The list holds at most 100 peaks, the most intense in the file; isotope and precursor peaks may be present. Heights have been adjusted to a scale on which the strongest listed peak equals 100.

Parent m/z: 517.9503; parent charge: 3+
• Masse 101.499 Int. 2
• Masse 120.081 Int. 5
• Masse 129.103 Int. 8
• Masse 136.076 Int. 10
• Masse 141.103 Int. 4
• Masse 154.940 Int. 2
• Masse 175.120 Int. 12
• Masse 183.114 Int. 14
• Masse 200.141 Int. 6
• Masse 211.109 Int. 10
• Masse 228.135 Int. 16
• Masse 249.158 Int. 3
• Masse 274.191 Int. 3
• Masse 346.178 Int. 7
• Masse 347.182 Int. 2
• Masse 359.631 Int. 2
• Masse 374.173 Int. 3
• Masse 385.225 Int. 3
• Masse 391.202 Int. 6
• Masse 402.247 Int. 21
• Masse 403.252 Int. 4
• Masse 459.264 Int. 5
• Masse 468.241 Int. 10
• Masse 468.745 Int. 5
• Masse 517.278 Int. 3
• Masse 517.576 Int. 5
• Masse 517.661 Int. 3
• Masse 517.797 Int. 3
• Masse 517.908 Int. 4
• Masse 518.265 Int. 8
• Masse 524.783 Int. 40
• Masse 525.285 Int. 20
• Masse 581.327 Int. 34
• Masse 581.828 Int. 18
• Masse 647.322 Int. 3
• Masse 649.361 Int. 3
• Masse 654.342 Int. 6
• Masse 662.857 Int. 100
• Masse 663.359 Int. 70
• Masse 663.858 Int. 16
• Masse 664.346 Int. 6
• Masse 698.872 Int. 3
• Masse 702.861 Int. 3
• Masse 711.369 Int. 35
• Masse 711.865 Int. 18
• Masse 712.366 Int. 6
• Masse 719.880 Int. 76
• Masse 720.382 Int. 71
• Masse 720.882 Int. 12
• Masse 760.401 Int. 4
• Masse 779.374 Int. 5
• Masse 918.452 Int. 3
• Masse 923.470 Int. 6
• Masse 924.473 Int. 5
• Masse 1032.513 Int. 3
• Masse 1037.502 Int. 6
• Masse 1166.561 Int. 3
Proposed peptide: LNYLIRDFDQVR, probability 99%
Modified residues: none | Precursor error: +5.5 ppm | Bonds covered: 10 of 11 | From protein: Peptidase T (pepT, A0A8S0WWP2) | Protein positions: 277-288 | Order not fixed by the main ion series: F8-D9
Annotated peaks:
| m/z | ion |
|---|---|
| 120.081 | imm(F) |
| 136.076 | imm(Y) |
| 175.120 | y1 |
| 200.141 | a2 |
| 211.109 | b2-NH3 |
| 228.135 | b2 |
| 274.191 | y2 |
| 374.173 | b3-NH3 |
| 385.225 | y3-NH3 |
| 391.202 | b3 |
| 402.247 | y3 |
| 403.252 | y3 M+1 |
| 468.241 | y7^2 |
| 468.745 | y7^2 M+1 |
| 524.783 | y8^2 |
| 525.285 | y8^2 M+1 |
| 581.327 | y9^2 |
| 581.828 | y9^2 M+1 |
| 647.322 | y5-NH3 |
| 654.342 | y10-NH3^2 |
| 662.857 | y10^2 |
| 663.359 | y10^2 M+1 |
| 663.858 | y10^2 M+2 |
| 664.346 | y5 |
| 711.369 | y11-NH3^2 |
| 711.865 | y11-NH3^2 M+1 |
| 712.366 | y11-NH3^2 M+2 |
| 719.880 | y11^2 |
| 720.382 | y11^2 M+1 |
| 720.882 | y11^2 M+2 |
| 779.374 | y6 |
| 918.452 | y7-NH3 |

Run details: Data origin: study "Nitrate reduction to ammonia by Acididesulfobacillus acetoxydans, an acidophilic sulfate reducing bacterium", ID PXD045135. The analysed material came from Acididesulfobacillus acetoxydans. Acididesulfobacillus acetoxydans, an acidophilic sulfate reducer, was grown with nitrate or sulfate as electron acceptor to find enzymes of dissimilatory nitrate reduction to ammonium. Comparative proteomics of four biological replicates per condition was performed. Experimental condition: strain: DSM 29876; material: cells; medium: anoxic basal medium with glycerol and yeast extract; time: mid-exponential phase; treatment: nitrate as electron acceptor (20 mM nitrate). The protease used was trypsin. Instrument used: Orbitrap Exploris 480. Fragmentation used: HCD.